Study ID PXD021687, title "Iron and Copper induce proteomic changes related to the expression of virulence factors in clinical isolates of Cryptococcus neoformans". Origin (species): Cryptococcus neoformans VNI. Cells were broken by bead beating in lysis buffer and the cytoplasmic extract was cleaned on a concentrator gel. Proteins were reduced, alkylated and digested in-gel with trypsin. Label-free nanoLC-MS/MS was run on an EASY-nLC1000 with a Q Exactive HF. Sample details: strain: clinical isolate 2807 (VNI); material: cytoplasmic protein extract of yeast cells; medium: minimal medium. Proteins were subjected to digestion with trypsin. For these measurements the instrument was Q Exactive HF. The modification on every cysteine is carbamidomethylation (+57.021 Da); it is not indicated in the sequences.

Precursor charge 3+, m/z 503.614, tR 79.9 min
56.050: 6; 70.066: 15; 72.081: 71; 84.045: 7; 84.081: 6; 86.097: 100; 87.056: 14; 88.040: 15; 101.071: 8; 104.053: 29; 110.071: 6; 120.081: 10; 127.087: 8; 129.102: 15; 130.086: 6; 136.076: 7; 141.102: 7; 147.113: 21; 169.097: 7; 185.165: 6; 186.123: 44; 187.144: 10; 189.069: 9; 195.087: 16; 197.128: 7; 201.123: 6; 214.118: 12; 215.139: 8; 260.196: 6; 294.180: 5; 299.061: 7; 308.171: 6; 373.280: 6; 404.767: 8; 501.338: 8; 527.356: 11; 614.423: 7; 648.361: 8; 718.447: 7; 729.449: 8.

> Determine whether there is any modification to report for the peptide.
Negative.

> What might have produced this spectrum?
NVGHIQMDIQLIK
How sure: near certain, 99%

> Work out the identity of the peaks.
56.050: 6 [unassigned]; 70.066: 15 [unassigned]; 72.081: 71 [V immonium]; 84.045: 7 [Q-NH3 immonium]; 84.081: 6 [K-NH3 immonium]; 86.097: 100 [L/I immonium]; 87.056: 14 [a1]; 88.040: 15 [D immonium]; 101.071: 8 [Q immonium]; 104.053: 29 [M immonium]; 110.071: 6 [H immonium]; 120.081: 10 [unassigned]; 127.087: 8 [unassigned]; 129.102: 15 [y1-H2O]; 130.086: 6 [y1-NH3]; 136.076: 7 [unassigned]; 141.102: 7 [unassigned]; 147.113: 21 [y1]; 169.097: 7 [unassigned]; 185.165: 6 [unassigned]; 186.123: 44 [a2]; 187.144: 10 [y3^2+]; 189.069: 9 [unassigned]; 195.087: 16 [internal GH]; 197.128: 7 [unassigned]; 201.123: 6 [unassigned]; 214.118: 12 [b2]; 215.139: 8 [unassigned]; 260.196: 6 [y2]; 294.180: 5 [unassigned]; 299.061: 7 [unassigned]; 308.171: 6 [internal GHI]; 373.280: 6 [y3]; 404.767: 8 [unassigned]; 501.338: 8 [y4]; 527.356: 11 [unassigned]; 614.423: 7 [y5]; 648.361: 8 [y11^2+]; 718.447: 7 [unassigned]; 729.449: 8 [y6].